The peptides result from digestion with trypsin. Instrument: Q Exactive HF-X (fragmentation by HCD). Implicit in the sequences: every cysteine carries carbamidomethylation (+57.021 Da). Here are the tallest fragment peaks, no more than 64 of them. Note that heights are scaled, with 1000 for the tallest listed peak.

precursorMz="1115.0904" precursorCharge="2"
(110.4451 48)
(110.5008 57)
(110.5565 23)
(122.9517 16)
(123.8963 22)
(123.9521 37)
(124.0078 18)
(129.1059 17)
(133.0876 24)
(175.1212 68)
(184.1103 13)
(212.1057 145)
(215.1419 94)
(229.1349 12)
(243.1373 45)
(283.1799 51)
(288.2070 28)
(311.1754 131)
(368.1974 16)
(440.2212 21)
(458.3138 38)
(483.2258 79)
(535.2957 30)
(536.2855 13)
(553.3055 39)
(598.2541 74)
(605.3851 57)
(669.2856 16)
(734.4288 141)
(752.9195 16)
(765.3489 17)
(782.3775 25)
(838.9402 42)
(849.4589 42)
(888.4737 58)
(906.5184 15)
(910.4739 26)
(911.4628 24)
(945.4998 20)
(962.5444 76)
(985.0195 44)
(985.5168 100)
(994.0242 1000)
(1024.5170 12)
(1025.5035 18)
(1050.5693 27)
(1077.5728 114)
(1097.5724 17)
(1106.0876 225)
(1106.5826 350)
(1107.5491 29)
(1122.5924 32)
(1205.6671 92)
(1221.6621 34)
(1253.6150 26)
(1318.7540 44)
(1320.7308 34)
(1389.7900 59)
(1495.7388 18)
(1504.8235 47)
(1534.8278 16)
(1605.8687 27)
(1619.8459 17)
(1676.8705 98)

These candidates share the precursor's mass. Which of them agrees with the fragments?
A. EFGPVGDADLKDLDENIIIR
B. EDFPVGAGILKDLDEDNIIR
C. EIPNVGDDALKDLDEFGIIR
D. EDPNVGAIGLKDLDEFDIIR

C; EIPNVGDDALKDLDEFGIIR. Matches among the b and y ions: 3 for A, 3 for B, 22 for C and 3 for D.

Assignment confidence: confident
Matched peaks: y18++ (994.0242), parent-NH3++ (1106.5826), parent-H2O++ (1106.0876), internal PN (212.1057), y6 (734.4288), internal PNV (311.1754), y9 (1077.5728), y18-NH3++ (985.5168), y15 (1676.8705), a2 (215.1419), y10 (1205.6671), internal PNVGD (483.2258), y8 (962.5444), internal PNVGDD (598.2541), y1 (175.1212), y12 (1389.7900), y16++ (888.4737), y5 (605.3851), y13 (1504.8235), b2 (243.1373), y11 (1318.7540), y18-H2O++ (985.0195), y15++ (838.9402), y7 (849.4589), b5 (553.3055), y4 (458.3138), b5-H2O (535.2957), y2 (288.2070), y19++ (1050.5693), y17++ (945.4998), b14 (1495.7388), y14 (1619.8459), y13++ (752.9195), internal PNVG (368.1974), internal PN-CO (184.1103), b10 (1024.5170)